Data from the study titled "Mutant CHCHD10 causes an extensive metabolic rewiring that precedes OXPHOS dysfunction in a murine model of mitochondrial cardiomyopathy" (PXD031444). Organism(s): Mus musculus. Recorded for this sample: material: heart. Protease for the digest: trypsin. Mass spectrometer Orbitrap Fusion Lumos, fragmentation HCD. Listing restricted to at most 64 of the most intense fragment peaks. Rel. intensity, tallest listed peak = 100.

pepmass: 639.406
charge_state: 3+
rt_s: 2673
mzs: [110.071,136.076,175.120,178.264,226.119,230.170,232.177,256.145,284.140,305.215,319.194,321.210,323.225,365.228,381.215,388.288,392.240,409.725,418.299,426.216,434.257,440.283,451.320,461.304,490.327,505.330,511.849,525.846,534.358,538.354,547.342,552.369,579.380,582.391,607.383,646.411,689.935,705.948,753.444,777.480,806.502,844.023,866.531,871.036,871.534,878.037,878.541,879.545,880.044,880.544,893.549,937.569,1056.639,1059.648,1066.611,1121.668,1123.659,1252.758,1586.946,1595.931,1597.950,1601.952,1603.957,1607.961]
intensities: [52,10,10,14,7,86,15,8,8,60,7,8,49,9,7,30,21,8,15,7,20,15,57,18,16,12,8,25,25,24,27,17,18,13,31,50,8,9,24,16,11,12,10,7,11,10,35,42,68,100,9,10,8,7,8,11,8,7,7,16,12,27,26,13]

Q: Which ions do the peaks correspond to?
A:
mz,ion
305.22,intact tag
418.30,b1
451.32,y1
490.33,b3^2
525.85,b4^2
538.35,y2
582.39,b5^2
689.94,b7^2
753.44,y4
866.53,y5
937.57,y6
1066.61,y7

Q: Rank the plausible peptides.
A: [TMTpro]-LK[TMTpro]EAINTSK[TMTpro] - near certain

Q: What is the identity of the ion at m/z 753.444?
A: Identity of m/z 753.444: y4 - the last 4 residues (NTSK), charge 1+.

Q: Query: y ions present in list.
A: y1, y2, y4, y5, y6 and y7.